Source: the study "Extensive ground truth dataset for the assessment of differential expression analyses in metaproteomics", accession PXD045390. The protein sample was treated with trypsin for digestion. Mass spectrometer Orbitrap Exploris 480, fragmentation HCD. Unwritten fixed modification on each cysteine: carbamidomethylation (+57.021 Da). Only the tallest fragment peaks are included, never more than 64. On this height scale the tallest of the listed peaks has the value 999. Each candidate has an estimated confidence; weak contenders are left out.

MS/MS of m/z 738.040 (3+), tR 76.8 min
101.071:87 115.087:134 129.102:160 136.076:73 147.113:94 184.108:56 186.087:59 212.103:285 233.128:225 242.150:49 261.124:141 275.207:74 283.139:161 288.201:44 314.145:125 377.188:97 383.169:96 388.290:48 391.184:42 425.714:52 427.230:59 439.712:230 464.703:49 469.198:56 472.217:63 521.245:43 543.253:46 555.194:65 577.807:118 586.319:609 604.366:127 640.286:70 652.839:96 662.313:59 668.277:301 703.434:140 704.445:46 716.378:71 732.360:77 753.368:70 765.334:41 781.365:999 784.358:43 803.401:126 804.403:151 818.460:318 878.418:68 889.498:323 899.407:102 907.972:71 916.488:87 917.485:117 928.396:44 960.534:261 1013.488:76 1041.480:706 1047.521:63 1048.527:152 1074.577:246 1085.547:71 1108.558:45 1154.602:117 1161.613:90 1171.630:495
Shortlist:
  AGECHLIPYPNAADVSELKK | confident, 99%
Mods: only the fixed ones
Monoisotopic mass: 2211.0994 Da
Bonds covered: 14 of 19
Fragment ions: {"147.113": "y1", "275.207": "y2", "388.290": "y3", "604.366": "y5", "703.434": "y6", "818.460": "y7", "889.498": "y8", "960.534": "y9", "1074.577": "y10", "1171.630": "y11", "586.319": "y11++", "716.378": "y13++", "555.194": "b5", "668.277": "b6", "781.365": "b7", "391.184": "b7++", "878.418": "b8", "439.712": "b8++", "1041.480": "b9", "521.245": "b9++", "662.313": "b12++", "129.102": "y1-H2O", "1154.602": "y11-NH3", "577.807": "y11-NH3++", "101.071": "a2", "640.286": "a6", "753.368": "a7", "1013.488": "a9", "732.360": "prec-NH3+++", "184.108": "int(PN-CO)", "212.103": "int(PN)", "233.128": "int(PY-CO)", "261.124": "int(PY)", "283.139": "int(PNA)", "472.217": "int(PYPN)", "543.253": "int(PYPNA)", "136.076": "imm. Y"}
Further peaks fit a co-eluting peptide: NAQLMIASANGDLR/2 at m/z 737.38, with b2 186.087, y2 288.201, b3 314.145, b4 427.230, y8 803.401, y9 916.488, y10 1047.521